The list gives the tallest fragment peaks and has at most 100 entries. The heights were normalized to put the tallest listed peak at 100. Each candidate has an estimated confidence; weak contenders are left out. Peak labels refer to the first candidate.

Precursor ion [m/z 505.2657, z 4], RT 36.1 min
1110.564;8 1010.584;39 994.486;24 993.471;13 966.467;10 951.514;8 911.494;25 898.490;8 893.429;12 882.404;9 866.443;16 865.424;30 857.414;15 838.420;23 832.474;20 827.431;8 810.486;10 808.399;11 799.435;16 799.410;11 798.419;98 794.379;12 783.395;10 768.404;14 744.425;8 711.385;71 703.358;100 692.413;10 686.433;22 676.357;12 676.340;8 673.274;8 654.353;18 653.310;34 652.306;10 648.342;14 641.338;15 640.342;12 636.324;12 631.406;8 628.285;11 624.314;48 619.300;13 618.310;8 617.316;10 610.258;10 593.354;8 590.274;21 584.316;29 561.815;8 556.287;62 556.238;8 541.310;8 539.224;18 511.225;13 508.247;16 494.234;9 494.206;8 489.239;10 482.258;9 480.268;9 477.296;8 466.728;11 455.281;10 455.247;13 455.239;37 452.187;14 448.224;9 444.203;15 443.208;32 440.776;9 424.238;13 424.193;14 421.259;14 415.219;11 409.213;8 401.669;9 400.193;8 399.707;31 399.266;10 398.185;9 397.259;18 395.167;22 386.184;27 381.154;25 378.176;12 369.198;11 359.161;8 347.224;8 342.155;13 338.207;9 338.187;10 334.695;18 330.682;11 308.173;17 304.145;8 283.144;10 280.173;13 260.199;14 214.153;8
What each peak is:
260.199: y_2
397.259: y_3
399.707: y_8^2
415.219: a_3
443.208: b_3
489.239: b_7-NH3^2
556.287: b_4
654.353: y_6
703.358: b_5
711.385: y_7
798.419: y_8
911.494: y_9
994.486: b_7
Potential peptides:
* (cam)-TFHIFYQLLSGAGEHLK (confidence 55%)
* TFH(cam)IFYQLLSGAGEHLK (confidence 15%)
* something unlisted (confidence 30%)
Measured neutral mass: 2017.034 Da

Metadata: Species of origin: Mus musculus. Sample details: material: bone marrow myeloma cells; treatment: immunoprecipitation with anti-YBX1 antibody; extract: YBX1 immunoprecipitate, in-gel trypsin digest. Cleaved with trypsin. Fragment spectra were generated by CID and measured on Q Exactive HF.